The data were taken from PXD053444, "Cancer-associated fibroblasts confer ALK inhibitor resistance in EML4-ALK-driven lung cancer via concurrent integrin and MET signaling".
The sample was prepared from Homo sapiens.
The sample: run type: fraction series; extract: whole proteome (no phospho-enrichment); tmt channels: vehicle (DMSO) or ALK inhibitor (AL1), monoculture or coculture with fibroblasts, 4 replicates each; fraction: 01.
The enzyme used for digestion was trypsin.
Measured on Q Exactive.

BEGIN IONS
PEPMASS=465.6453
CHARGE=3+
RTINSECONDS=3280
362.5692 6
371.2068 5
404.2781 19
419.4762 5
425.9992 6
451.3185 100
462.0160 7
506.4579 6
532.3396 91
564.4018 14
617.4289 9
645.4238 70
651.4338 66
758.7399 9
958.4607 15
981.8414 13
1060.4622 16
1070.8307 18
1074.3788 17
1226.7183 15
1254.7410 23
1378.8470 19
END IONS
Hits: {"[TMTpro]-VQIVSIK[TMTpro]": 0.98}
Modifications: a TMTpro tag on the N-terminus and a TMTpro tag on K7 | Chemical formula: C52[13C]14H117N11[15N]4O16 | Calculated mass: 1393.9154 Da | Precursor error: -0.9 ppm | Explained intensity: 67% | Source protein: Guanine nucleotide-binding protein subunit alpha-13 (GNA13, Q14344) | Taxon: Homo sapiens | Precursor neutral mass: 1393.914 Da | Residues whose order the peaks leave open: none
What each peak is: 451.3185 -> y1, 564.4018 -> y2, 651.4338 -> y3, 404.2781 -> b1, 532.3396 -> b2, 645.4238 -> b3, 617.4289 -> a3